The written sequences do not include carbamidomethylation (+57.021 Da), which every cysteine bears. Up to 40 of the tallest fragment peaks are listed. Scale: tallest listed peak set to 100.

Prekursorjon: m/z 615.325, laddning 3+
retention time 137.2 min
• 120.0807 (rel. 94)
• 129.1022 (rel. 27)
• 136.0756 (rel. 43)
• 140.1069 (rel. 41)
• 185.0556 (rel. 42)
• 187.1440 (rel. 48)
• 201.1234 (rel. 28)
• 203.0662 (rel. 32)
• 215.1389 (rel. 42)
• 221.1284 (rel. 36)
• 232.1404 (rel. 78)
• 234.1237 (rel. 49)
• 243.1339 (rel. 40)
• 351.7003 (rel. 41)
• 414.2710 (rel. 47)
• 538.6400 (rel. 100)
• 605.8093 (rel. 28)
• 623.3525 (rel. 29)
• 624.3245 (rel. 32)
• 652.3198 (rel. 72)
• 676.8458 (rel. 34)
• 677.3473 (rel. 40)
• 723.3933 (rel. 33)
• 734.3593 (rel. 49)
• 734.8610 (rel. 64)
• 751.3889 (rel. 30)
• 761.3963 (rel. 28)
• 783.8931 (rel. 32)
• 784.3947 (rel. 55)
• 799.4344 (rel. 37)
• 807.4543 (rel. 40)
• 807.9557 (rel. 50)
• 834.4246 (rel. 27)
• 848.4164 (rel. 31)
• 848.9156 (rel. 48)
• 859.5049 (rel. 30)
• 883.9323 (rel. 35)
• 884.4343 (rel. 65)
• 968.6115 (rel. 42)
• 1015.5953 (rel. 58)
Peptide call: DDPSK[Propionyl]PVHLTAFLGYK [weak]
Neutral mass: 1842.953 Da
What each peak is:
• 120.0807 (rel. 94) Imm-F
• 129.1022 (rel. 27) y1-H2O
• 136.0756 (rel. 43) Imm-Y
• 140.1069 (rel. 41) unassigned
• 185.0556 (rel. 42) unassigned
• 187.1440 (rel. 48) unassigned
• 201.1234 (rel. 28) unassigned
• 203.0662 (rel. 32) a2
• 215.1389 (rel. 42) unassigned
• 221.1284 (rel. 36) unassigned
• 232.1404 (rel. 78) unassigned
• 234.1237 (rel. 49) unassigned
• 243.1339 (rel. 40) unassigned
• 351.7003 (rel. 41) unassigned
• 414.2710 (rel. 47) unassigned
• 538.6400 (rel. 100) y14^3
• 605.8093 (rel. 28) unassigned
• 623.3525 (rel. 29) y11^2
• 624.3245 (rel. 32) unassigned
• 652.3198 (rel. 72) unassigned
• 676.8458 (rel. 34) unassigned
• 677.3473 (rel. 40) unassigned
• 723.3933 (rel. 33) unassigned
• 734.3593 (rel. 49) unassigned
• 734.8610 (rel. 64) unassigned
• 751.3889 (rel. 30) unassigned
• 761.3963 (rel. 28) unassigned
• 783.8931 (rel. 32) unassigned
• 784.3947 (rel. 55) unassigned
• 799.4344 (rel. 37) y7
• 807.4543 (rel. 40) y14^2
• 807.9557 (rel. 50) y14^2+i
• 834.4246 (rel. 27) unassigned
• 848.4164 (rel. 31) unassigned
• 848.9156 (rel. 48) unassigned
• 859.5049 (rel. 30) unassigned
• 883.9323 (rel. 35) unassigned
• 884.4343 (rel. 65) unassigned
• 968.6115 (rel. 42) unassigned
• 1015.5953 (rel. 58) unassigned

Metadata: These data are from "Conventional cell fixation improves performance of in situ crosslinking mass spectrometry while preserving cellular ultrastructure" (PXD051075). Species in the dataset: Escherichia coli and Homo sapiens. The sample: strain: A549; material: cells; treatment: 4% formaldehyde fixation; dose: 1 mM labeling reagent; time: 30 min labeling; medium: Ham's F-12K with 10% FBS. Enzyme: trypsin. The instrument was Orbitrap Eclipse, and the fragmentation method was HCD.